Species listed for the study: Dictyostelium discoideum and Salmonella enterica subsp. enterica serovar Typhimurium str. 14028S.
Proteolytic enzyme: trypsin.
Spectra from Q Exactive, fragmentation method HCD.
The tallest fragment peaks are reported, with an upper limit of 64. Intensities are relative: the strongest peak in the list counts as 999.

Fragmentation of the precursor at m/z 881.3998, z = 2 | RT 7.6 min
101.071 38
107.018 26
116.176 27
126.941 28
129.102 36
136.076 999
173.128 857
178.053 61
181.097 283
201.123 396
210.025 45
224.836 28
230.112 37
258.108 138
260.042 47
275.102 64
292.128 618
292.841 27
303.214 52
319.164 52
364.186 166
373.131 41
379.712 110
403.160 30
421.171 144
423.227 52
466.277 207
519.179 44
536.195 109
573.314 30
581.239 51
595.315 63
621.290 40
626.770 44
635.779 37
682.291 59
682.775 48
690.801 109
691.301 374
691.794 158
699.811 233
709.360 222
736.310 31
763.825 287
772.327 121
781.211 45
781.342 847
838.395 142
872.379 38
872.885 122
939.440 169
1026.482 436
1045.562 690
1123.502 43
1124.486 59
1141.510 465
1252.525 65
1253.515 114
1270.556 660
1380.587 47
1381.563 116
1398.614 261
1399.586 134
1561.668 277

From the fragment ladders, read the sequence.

Precursor: m/z 881.3998; charge: 2+; neutral mass: 1760.785 Da.

We read the y series from the C-terminus, starting from water plus a proton (19.018):
y2 303.214: +284.196 = perhaps K + R (order unknown)
y3 466.277: +163.063 = Y
y4 595.315: +129.038 = E
y5 709.360: +114.045 = N
y6 838.395: +129.035 = E
y7 939.440: +101.045 = T
y8 1026.482: +87.042 = S
y9 1141.510: +115.028 = D
y10 1270.556: +129.046 = E
y11 1398.614: +128.058 = Q
y12 1561.668: +163.054 = Y
Delta (MH+ - last y): 200.12 = perhaps L/I + S, or T + V (order unknown)

b ladder as read from the N-terminus, with a proton (1.007) as the base:
b2 201.123: +200.116 = perhaps L/I + S, or T + V (order unknown)
b3 364.186: +163.063 = Y
b5 621.290: +257.104 = perhaps A + W, or E + Q (order unknown)
b6 736.310: +115.020 = D

Partial sequence: [200.116]YQEDSTENEY[284.196].

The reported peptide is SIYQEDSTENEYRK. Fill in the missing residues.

SI weighs 200.116, for the gap of 200.116.
RK weighs 284.196, for the gap of 284.196.
Peptide mass: 1760.785 Da (calculated).

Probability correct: 99%
Fragment matches: y2 (303.214), y3 (466.277), y4 (595.315), y5 (709.360), y6 (838.395), y7 (939.440), y8 (1026.482), y9 (1141.510), y10 (1270.556), y10^2 (635.779), y11 (1398.614), y11^2 (699.811), y12 (1561.668), y12^2 (781.342), b2 (201.123), b3 (364.186), b5 (621.290), b6 (736.310), y1-18 (129.102), y9-18 (1123.502), y9-17 (1124.486), y10-18 (1252.525), y10-17 (1253.515), y10-18^2 (626.770), y11-18 (1380.587), y11-17 (1381.563), y11-18^2 (690.801), y11-17^2 (691.301), y12-18^2 (772.327), a2 (173.128), prec-18^2 (872.379), prec-17^2 (872.885), int. QE-28 (230.112), int. QE (258.108), int. YQ (292.128), int. YQE-18 (403.160), int. YQE (421.171), int. YQED (536.195), imm. Q (101.071), imm. Y (136.076)